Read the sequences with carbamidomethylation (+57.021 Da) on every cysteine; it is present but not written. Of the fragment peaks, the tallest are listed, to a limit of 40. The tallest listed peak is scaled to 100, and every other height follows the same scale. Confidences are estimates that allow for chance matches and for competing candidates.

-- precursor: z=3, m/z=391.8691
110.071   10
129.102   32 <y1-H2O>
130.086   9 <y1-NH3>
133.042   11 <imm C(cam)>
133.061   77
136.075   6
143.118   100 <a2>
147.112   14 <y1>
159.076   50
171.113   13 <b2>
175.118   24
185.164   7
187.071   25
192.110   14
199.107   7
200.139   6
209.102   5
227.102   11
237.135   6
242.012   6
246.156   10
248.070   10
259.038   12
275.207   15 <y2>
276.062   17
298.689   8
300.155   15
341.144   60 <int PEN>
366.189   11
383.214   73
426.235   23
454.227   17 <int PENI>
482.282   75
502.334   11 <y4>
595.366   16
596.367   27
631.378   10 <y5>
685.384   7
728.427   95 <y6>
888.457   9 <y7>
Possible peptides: {"AVDCPENIKK": "99%"}
Error: -0.4 ppm; Explained intensity: 42%; Bonds covered: 7 of 9; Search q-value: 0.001; Measured neutral mass: 1172.585 Da; Stretches of unproven order: A1-V2, N7-I8

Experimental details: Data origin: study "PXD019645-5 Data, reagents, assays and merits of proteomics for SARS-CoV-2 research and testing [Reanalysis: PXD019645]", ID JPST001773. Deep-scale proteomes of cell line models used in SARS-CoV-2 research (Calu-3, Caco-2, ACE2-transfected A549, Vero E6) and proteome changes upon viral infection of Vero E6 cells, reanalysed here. The sample was digested using trypsin. For these measurements the instrument was Orbitrap Fusion Lumos.